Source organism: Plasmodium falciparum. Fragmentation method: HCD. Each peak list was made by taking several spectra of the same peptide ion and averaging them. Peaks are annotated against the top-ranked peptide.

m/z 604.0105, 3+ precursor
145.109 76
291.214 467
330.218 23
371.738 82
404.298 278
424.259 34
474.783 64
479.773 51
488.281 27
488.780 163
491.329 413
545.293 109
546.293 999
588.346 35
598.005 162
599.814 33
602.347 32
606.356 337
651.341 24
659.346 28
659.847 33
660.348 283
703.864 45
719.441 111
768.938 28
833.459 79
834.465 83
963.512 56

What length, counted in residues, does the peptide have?
Residues: 12.

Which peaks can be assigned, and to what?
291.214 = y1+ +K(itraq4); 404.298 = y2+ +I; 491.329 = y3+ +S; 606.356 = y4+ +D; 719.441 = y5+ +L; 834.465 = y6+ +D; 963.512 = y7+ +E; 768.938 = y11++; 330.218 = b3++ +(itraq4)-EK(itraq4)L; 424.259 = b5++ +TS; 488.780 = b6++ +E; 546.293 = b7++ +D; 660.348 = b9++ +LD; 703.864 = b10++ +S; 588.346 = y4-H2O+; 371.738 = b4-H2O++; 479.773 = b6-H2O++; 651.341 = b9-H2O++; 598.005 = prec-H2O+++; 145.109 = cleaved tag

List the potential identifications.
(itraq4)-EK(itraq4)LTSEDLDSIK(itraq4)
Certainty: 0.99

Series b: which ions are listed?
b3, b5, b6, b7, b9 and b10.

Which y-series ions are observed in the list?
y1, y2, y3, y4, y5, y6, y7 and y11.

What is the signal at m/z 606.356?
m/z 606.356 is assigned as y4+, that is, the last 4 residues (DSIK), charge 1+.